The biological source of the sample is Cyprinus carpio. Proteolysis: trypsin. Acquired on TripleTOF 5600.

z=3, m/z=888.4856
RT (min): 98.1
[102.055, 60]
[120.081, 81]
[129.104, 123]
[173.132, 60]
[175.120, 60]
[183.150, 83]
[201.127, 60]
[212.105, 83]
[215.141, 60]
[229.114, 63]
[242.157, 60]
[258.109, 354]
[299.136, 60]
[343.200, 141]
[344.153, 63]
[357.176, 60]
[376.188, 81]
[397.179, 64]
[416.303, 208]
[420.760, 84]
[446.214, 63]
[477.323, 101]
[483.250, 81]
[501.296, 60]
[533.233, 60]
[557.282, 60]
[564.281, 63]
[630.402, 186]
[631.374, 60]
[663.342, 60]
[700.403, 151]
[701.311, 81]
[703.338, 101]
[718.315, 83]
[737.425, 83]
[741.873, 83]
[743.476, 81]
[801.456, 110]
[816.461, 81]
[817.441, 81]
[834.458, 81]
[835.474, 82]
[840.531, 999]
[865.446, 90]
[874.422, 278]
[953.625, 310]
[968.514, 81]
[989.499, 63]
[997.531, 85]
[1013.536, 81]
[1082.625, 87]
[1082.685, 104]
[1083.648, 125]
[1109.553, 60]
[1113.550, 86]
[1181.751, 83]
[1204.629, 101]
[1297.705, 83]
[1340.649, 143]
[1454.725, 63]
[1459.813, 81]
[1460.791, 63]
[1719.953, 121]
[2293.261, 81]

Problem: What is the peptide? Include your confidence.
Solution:
* AADLPNSFKFLYDVELPIVDKIR [99%]

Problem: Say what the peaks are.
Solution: {"840.531": "y7", "258.109": "b3", "953.625": "y8", "416.303": "y3", "630.402": "y5", "343.200": "int(VDK)", "1719.953": "y14", "1204.629": "b11", "420.760": "y7 2+", "212.105": "int(PN)", "741.873": "b13 2+", "120.081": "imm(F)", "743.476": "y6", "1459.813": "y12", "2293.261": "y19", "564.281": "b6-H2O", "102.055": "imm(E)", "175.120": "y1", "299.136": "int(PNS)"}

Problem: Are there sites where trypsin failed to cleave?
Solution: Yes: after K9 and K21 (2 in all).

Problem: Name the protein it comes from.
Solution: C-1-tetrahydrofolate synthase, cytoplasmic (A0A8C2HPR6), residues 819 to 841; number of other genes with the same peptide: 29.

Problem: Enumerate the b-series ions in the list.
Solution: b3, b11 and b13.

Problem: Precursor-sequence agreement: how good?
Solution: -0.8 ppm, based on a calculated m/z of 888.4863.